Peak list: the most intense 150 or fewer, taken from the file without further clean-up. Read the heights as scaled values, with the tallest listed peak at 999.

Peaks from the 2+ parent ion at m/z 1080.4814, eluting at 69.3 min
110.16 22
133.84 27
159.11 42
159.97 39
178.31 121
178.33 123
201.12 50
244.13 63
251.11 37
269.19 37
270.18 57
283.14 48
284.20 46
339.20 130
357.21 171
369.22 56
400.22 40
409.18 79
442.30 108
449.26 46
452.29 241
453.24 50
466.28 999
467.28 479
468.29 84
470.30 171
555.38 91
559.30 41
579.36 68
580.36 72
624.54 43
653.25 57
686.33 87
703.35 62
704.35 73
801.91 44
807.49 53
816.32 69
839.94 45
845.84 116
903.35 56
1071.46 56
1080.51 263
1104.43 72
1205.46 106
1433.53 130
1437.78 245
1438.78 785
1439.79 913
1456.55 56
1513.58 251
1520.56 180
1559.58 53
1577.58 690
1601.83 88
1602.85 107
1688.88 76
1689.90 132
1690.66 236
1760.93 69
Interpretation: LSVGLIGSC(nem)TNSSYEDM(ox)SR (firm)
PTMs: N-ethylmaleimide on C9 and oxidation on M17 | Formula: C88H142N24O35S2 | Calculated monoisotopic mass: 2158.9511 Da | Mass error: -1.3 ppm | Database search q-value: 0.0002 | Neutral mass: 2158.948 Da | Order not fixed by the main ion series: L1-S2, V3-G4, N11-S12, E15-D16, M17-R19
Annotated peaks:
b(2)	201.12
SVG internal	244.13
VGL internal	270.18
GLI internal	284.20
b(4)-H2O	339.20
b(4)	357.21
y(3)	409.18
a(5)	442.30
b(5)-H2O	452.29
b(5)	470.30
y(5)	653.25
y(6)	816.32
y(14)(2+)	845.84
y(7)	903.35
parent-H2O(2+)	1071.46
y(9)	1104.43
y(10)	1205.46
y(11)	1433.53
y(13)-CH4SO	1513.58
y(12)	1520.56
y(13)-H2O	1559.58
y(13)	1577.58
y(14)	1690.66
Apparently also in the isolation window: AVAGTASYPFSSNVQVIPPPR [z=2] - b(5) 400.22, y(4) 466.28, y(5) 579.36, y(13) 1437.78

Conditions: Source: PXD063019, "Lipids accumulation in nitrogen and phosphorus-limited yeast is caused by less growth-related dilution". The study's record names Yarrowia lipolytica and Rhodotorula toruloides. Experimental condition: strain: IFO0880; material: cells; method: label-free data-dependent acquisition, Orbitrap Fusion Lumos. Protease for the digest: trypsin. How were the ions fragmented? By HCD.